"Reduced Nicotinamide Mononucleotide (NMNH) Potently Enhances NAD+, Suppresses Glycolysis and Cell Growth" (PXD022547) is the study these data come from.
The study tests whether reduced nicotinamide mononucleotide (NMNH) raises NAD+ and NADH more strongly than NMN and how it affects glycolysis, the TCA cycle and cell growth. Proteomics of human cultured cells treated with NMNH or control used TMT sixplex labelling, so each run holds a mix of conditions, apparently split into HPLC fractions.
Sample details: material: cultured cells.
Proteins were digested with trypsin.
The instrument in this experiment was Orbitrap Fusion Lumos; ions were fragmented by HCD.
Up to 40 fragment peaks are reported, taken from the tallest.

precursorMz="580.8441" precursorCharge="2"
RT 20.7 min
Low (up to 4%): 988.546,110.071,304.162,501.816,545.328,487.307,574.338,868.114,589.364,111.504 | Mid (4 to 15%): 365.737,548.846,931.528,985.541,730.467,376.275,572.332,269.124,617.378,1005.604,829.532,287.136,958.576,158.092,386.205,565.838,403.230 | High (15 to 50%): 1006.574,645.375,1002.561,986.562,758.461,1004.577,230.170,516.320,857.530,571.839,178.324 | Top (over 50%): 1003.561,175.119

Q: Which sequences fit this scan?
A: ASK(tmt)ELVER [confident]

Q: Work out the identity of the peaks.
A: y1 = 175.119, b4 = 645.375, b7 = 986.562, b5 = 758.461, intact tag = 230.170, y4 = 516.320, b6 = 857.530, precursor-H2O^2 = 571.839, a5 = 730.467, precursor-NH3^2 = 572.332, a4 = 617.378, a6 = 829.532, y2-NH3 = 287.136, a7 = 958.576, y1-NH3 = 158.092, y3-NH3 = 386.205, y3 = 403.230, y2 = 304.162, y6^2 = 501.816, y7^2 = 545.328, internal K(tmt)E = 487.307, internal SK(tmt)E = 574.338

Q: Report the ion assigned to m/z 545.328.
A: The ion y7^2 accounts for m/z 545.328: the last 7 residues (SKELVER), charge 2+.

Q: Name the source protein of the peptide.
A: Eukaryotic translation initiation factor 3 subunit B (EIF3B, P55884), residues 742 to 749.